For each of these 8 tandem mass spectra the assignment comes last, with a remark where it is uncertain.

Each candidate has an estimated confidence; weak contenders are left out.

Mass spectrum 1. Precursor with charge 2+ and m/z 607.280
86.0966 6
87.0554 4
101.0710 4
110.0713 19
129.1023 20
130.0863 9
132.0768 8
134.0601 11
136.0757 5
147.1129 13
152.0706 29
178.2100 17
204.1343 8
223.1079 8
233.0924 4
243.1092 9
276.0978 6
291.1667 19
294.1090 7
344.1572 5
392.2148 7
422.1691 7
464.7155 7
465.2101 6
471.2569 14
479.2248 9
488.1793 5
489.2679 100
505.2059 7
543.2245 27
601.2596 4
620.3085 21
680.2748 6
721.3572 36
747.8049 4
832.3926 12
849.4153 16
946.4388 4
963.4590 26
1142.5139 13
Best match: AYNQTM(+15.99)PTSGK
Reliability: high, 99%
Formula: C50H80N14O19S
Cleavages seen: 6 of 10
Neutral mass: 1212.545 Da
Residues the ladder does not order: Y2-M6
Annotation: 147.11 = y(1) +K; 204.13 = y(2) +G; 291.17 = y(3) +S; 392.21 = y(4) +T; 489.27 = y(5) +P; 1142.51 = y(10); 129.10 = y(1)-H2O; 130.09 = y(1)-NH3; 471.26 = y(5)-H2O; 946.44 = b(9)-CH4SO; 344.16 = internal NQT; 87.06 = Imm-N; 101.07 = Imm-Q; 136.08 = Imm-Y

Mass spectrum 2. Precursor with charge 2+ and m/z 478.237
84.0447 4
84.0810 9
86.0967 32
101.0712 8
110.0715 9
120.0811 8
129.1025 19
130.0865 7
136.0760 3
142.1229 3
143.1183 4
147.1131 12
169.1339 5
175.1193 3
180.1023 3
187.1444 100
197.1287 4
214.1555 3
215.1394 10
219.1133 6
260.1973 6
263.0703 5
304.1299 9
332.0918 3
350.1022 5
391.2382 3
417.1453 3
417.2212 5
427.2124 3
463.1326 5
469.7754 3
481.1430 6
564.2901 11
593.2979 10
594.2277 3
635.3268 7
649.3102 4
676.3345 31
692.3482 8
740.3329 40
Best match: TIM(+15.99)DSMIK as its M+1 isotope
Reliability: high, 98%
Formula: C39H71N9O14S2
Cleavages seen: 6 of 7
Neutral mass: 954.459 Da (M+1 peak)
Residues the ladder does not order: D4-S5
Annotation: 147.11 = y(1) +K; 260.20 = y(2) +I; 391.24 = y(3) +M; 593.30 = y(5) +DS; 740.33 = y(6) +M(+15.99); 427.21 = y(7)++ +I; 215.14 = b(2) +TI; 129.10 = y(1)-H2O; 130.09 = y(1)-NH3; 676.33 = y(6)-CH4SO; 197.13 = b(2)-H2O; 187.14 = a(2); 263.07 = internal M(+15.99)D; 332.09 = internal M(+15.99)DS-H2O; 350.10 = internal M(+15.99)DS; 481.14 = internal M(+15.99)DSM; 84.08 = Imm-K-NH3; 86.10 = Imm-L/I

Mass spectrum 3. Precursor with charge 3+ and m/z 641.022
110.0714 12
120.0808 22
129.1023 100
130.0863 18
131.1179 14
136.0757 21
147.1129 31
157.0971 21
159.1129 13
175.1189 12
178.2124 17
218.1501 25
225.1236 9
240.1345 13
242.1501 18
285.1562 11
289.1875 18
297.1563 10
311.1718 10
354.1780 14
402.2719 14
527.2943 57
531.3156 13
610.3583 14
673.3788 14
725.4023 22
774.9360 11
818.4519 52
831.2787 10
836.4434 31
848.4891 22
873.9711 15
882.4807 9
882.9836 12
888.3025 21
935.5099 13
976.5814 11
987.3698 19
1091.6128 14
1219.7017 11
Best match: (+42.01)-LQSVTEKDKGFIELAAK as its M+2 isotope
Reliability: fairly high, 90%
Alternatives: (+42.01)-LQ(+0.98)SVTEKDKGFIELAAK as its M+1 isotope, very low, 5%
The 1 Da shift has two readings: isotope or deamidation.
Formula: C86H143N21O28
Cleavages seen: 13 of 16
Neutral mass: 1920.044 Da (M+2 peak)
Residues the ladder does not order: T5-E6, G10-I12
Annotation (first sequence): 147.11 = y(1) +K; 218.15 = y(2) +A; 289.19 = y(3) +A; 402.27 = y(4) +L; 531.32 = y(5) +E; 848.49 = y(8) +GFI; 976.58 = y(9) +K; 1091.61 = y(10) +D; 1219.70 = y(11) +K; 610.36 = y(11)++; 725.40 = y(13)++ +TE; 774.94 = y(14)++ +V; 818.45 = y(15)++ +S; 882.48 = y(16)++ +Q; 129.10 = y(1)-H2O; 130.09 = y(1)-NH3; 873.97 = y(16)-NH3++; 120.08 = Imm-F; 882.98 = y(16)++ isotope

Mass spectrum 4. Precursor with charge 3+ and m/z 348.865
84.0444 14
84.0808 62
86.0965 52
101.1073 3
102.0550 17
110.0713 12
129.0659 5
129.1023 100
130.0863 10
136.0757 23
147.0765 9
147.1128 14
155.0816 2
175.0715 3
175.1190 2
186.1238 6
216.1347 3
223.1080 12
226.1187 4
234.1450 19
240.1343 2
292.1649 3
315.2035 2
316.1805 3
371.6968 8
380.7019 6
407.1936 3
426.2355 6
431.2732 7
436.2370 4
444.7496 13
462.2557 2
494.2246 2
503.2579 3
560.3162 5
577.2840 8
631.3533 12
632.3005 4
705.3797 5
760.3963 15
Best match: (+42.01)-IKEAEQRK as its M+1 isotope
Reliability: high, 99%
Formula: C44H78N14O15
Cleavages seen: 6 of 7
Neutral mass: 1043.573 Da (M+1 peak)
Residues the ladder does not order: Q6-R7
Annotation: 147.11 = y(1) +K; 431.27 = y(3) +QR; 560.32 = y(4) +E; 631.35 = y(5) +A; 316.18 = y(5)++; 760.40 = y(6) +E; 380.70 = y(6)++; 444.75 = y(7)++ +K; 129.10 = y(1)-H2O; 130.09 = y(1)-NH3; 371.70 = y(6)-H2O++; 436.24 = y(7)-NH3++; 84.04 = Imm-E-H2O; 84.08 = Imm-K-NH3; 86.10 = Imm-L/I; 101.11 = Imm-K; 102.06 = Imm-E

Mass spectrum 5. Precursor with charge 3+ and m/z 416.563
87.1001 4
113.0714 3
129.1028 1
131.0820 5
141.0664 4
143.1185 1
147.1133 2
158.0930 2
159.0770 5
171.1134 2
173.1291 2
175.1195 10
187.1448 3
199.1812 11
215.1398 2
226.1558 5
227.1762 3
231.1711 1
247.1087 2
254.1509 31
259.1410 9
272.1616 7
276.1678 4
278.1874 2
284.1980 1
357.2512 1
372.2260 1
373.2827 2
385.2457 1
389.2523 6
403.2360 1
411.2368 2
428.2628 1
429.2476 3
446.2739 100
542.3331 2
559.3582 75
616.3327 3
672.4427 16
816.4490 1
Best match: (+42.01)-KIM(+15.99)EEIALSR
Reliability: fairly high, 90%
Formula: C53H94N14O18S
Cleavages seen: 5 of 9
Neutral mass: 1246.667 Da
Residues the ladder does not order: M3-E5, A7-S9
Annotation: 175.12 = y(1) +R; 446.27 = y(4) +ALS; 559.36 = y(5) +I; 171.11 = b(1) +(+42.01)-K; 284.20 = b(2) +I; 158.09 = y(1)-NH3; 428.26 = y(4)-H2O; 429.25 = y(4)-NH3; 542.33 = y(5)-NH3; 143.12 = a(1); 403.24 = a(3); 254.15 = internal ALS-H2O; 272.16 = internal ALS; 385.25 = internal IALS

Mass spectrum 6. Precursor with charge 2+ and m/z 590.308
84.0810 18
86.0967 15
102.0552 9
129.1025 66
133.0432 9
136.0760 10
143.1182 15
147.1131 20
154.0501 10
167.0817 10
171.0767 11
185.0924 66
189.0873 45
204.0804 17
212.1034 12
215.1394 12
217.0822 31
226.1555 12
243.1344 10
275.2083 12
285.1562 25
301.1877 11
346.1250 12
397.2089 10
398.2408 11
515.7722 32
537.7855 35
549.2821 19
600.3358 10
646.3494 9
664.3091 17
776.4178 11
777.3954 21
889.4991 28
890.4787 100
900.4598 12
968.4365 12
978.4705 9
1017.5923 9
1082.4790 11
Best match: (+42.01)-NKVIS(+79.97)LIRD
Reliability: fairly high, 90%
Formula: C48H87N14O18P
Cleavages seen: 4 of 8
Neutral mass: 1178.601 Da
Residues the ladder does not order: N1-K2, V3-S5, R8-D9
Annotation: 285.16 = b(2) +(+42.01)-NK; 664.31 = b(5) +VIS(+79.97); 777.40 = b(6) +L; 890.48 = b(7) +I; 84.08 = Imm-K-NH3; 86.10 = Imm-L/I

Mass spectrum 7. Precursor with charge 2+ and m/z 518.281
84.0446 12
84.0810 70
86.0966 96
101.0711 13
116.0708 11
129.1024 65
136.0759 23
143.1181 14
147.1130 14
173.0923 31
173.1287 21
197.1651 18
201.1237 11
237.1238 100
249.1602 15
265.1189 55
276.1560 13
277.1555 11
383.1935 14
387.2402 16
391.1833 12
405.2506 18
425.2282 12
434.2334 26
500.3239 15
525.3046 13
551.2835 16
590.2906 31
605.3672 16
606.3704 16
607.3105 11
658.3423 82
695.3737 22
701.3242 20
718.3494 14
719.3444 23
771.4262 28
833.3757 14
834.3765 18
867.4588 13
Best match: no peptide assigned
Neutral mass: 1034.547 Da

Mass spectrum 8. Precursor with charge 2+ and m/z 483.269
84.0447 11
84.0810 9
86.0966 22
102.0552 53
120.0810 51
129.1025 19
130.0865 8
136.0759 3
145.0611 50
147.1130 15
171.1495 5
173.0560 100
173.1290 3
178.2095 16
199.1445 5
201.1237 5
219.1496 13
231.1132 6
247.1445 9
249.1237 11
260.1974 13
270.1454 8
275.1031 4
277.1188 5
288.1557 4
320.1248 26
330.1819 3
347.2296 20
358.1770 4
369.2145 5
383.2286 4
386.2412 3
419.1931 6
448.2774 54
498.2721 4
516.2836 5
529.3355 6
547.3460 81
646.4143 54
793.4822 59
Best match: (+42.01)-EFVVTSLK as its M+1 isotope
Reliability: fairly high, 90%
Formula: C45H73N9O14
Cleavages seen: 7 of 7
Neutral mass: 964.523 Da (M+1 peak)
Residues the ladder does not order: none
Annotation: 147.11 = y(1) +K; 260.20 = y(2) +L; 347.23 = y(3) +S; 448.28 = y(4) +T; 547.35 = y(5) +V; 646.41 = y(6) +V; 793.48 = y(7) +F; 129.10 = y(1)-H2O; 130.09 = y(1)-NH3; 529.34 = y(5)-H2O; 171.15 = internal VV-CO; 173.13 = internal VT-CO; 199.14 = internal VV; 201.12 = internal VT; 219.15 = internal FV-CO; 247.14 = internal FV; 270.15 = internal VTS-H2O; 288.16 = internal VTS; 84.04 = Imm-E-H2O; 84.08 = Imm-K-NH3; 86.10 = Imm-L/I; 102.06 = Imm-E; 120.08 = Imm-F

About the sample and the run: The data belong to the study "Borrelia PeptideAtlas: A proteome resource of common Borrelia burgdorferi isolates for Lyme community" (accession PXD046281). Taxon: Borreliella burgdorferi. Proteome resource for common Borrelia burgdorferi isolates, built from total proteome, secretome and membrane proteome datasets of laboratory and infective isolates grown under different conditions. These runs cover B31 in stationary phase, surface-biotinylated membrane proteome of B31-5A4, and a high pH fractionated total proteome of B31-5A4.